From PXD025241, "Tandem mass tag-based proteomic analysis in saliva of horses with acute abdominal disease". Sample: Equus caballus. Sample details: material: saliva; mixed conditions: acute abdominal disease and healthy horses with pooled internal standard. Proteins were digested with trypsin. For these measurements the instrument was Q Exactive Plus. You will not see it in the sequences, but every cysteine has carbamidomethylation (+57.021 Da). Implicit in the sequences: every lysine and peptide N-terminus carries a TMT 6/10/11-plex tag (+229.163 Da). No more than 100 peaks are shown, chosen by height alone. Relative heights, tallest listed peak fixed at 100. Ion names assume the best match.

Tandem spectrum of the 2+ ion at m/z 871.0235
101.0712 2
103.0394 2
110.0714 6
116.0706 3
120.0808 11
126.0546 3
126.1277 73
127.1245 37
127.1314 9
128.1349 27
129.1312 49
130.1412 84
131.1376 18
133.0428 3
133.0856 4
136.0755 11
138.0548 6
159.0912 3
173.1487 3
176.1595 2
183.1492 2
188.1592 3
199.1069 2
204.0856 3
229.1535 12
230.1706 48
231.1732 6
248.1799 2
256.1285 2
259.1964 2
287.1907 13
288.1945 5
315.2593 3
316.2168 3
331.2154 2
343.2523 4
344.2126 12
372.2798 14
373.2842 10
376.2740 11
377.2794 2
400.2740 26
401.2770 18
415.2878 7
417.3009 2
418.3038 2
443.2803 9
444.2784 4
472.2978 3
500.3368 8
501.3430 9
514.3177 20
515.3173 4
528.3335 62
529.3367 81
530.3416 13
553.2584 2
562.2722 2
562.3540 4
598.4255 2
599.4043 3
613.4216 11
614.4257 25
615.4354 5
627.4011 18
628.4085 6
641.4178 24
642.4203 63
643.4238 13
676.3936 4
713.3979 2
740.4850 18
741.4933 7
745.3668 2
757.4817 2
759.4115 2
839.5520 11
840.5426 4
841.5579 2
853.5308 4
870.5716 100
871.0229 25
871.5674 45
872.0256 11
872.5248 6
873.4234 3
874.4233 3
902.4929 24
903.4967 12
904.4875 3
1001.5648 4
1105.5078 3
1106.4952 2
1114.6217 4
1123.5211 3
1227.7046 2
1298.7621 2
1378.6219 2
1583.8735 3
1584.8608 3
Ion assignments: 376.2740 y1 +K, 562.3540 y2 +W, 676.3936 y3 +N, 902.4929 y5 +PE, 1001.5648 y6 +V, 1298.7621 y9 +AIL, 344.2126 b1 +N, 443.2803 b2 +V, 514.3177 b3 +A, 627.4011 b4 +I, 740.4850 b5 +L, 839.5520 b6 +V, 316.2168 a1, 415.2878 a2, 599.4043 a4, 871.0229 p++, 159.0912 imm(W), 230.1706 whole tag, 126.1277 reporter ion, 127.1245 reporter ion, 127.1314 reporter ion, 128.1349 reporter ion, 129.1312 reporter ion, 130.1412 reporter ion, 131.1376 reporter ion, 231.1732 whole tag M+1, 377.2794 y1 M+1, 515.3173 b3 M+1, 628.4085 b4 M+1, 741.4933 b5 M+1, 903.4967 y5 M+1
Potential peptides: {"NVAILVPENWK": "99%"}
Modifications: only the fixed ones
Formula: C76[13C]8H135N17[15N]2O20
Calculated mass: 1740.0340 Da
Precursor mass error: -0.9 ppm
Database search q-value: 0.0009
Precursor neutral mass: 1740.032 Da